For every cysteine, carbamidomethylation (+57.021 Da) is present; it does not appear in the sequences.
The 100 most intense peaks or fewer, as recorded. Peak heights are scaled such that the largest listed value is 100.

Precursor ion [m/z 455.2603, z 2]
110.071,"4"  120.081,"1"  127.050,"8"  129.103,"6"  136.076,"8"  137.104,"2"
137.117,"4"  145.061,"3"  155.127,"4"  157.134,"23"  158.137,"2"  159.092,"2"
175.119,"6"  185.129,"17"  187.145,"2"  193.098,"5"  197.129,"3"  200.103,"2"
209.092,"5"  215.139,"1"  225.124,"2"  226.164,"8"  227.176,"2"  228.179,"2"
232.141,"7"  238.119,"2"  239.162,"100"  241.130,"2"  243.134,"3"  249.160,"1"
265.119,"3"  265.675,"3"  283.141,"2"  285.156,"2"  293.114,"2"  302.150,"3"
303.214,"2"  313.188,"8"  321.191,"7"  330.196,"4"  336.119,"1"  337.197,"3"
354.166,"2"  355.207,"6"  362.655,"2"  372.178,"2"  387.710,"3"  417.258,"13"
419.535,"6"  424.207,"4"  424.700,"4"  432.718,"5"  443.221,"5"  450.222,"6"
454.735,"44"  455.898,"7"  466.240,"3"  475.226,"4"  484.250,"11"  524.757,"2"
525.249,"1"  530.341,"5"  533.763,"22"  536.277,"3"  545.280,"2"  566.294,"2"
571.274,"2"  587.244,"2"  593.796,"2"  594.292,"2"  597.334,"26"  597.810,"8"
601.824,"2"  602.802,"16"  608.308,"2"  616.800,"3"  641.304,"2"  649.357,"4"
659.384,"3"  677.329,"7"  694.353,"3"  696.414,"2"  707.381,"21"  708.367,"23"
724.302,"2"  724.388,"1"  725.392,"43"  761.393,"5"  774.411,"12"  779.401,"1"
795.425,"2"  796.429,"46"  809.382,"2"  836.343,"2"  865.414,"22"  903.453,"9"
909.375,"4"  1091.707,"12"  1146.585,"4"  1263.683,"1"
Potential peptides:
1. LAQLEEAK[+8.0142] (prob. 0.99)
Mods: a heavy SILAC label on K8; Theoretical neutral mass: 908.5058 Da; Error: +0.2 ppm; Matched intensity: 34%; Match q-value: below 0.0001; Protein match: ATP synthase peripheral stalk subunit b, mitochondrial (ATP5PB, P24539); Taxon: Homo sapiens; Observed mass: 908.506 Da; Residues whose order the peaks leave open: none
Annotation: 137.117 -> y1-H2O, 155.127 -> y1, 157.134 -> a2, 158.137 -> a2 isotope, 185.129 -> b2, 226.164 -> y2, 313.188 -> b3, 337.197 -> y3-H2O, 354.166 -> internal LEE-H2O, 355.207 -> y3, 372.178 -> internal LEE, 466.240 -> y4-H2O, 484.250 -> y4, 597.334 -> y5, 707.381 -> y6-H2O, 708.367 -> y6-NH3, 725.392 -> y6, 779.401 -> y7-NH3, 796.429 -> y7

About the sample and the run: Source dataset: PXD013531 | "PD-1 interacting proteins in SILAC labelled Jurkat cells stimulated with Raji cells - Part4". The analysed material came from Homo sapiens. Conditions of this sample: strain: Jurkat T cells with heavy-labelled Raji B cells; material: PD-1-OST affinity-purified complexes from cell lysate; extract: Strep-Tactin affinity purification. Protease for the digest: trypsin. Instrument for these spectra: Orbitrap Fusion Lumos. These are deconvoluted peaks, so an ion of higher charge, the precursor included, can appear at its 1+ m/z.